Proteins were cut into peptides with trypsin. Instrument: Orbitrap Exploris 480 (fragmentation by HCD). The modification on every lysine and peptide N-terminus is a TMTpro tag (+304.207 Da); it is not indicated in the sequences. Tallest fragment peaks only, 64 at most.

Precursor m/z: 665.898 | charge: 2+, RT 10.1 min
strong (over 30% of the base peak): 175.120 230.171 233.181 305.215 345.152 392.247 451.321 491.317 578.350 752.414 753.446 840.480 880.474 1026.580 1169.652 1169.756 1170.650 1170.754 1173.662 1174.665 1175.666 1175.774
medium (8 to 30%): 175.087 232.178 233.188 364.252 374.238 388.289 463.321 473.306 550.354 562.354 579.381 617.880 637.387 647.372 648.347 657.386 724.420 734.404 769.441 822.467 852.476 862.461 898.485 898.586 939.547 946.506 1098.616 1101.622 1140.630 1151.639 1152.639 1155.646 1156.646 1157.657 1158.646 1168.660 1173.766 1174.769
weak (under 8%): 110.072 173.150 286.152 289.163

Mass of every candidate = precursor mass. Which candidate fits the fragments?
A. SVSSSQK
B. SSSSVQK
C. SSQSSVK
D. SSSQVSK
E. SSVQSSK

Option A: SVSSSQK. Ion matches (b and y): 10 for A, 6 for B, 4 for C, 4 for D and 6 for E.

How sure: 99%
Peak assignments:
305.22,intact tag
364.25,a1+
392.25,b1+
451.32,y1+
463.32,a2+
473.31,b2-H2O+
491.32,b2+
550.35,a3+
562.35,y2-NH3+
578.35,b3+
579.38,y2+
647.37,b4-H2O+
657.39,prec-NH3++
724.42,a5+
734.40,b5-H2O+
752.41,b5+
753.45,y4+
822.47,y5-H2O+
840.48,y5+
852.48,a6+
862.46,b6-H2O+
880.47,b6+
939.55,y6+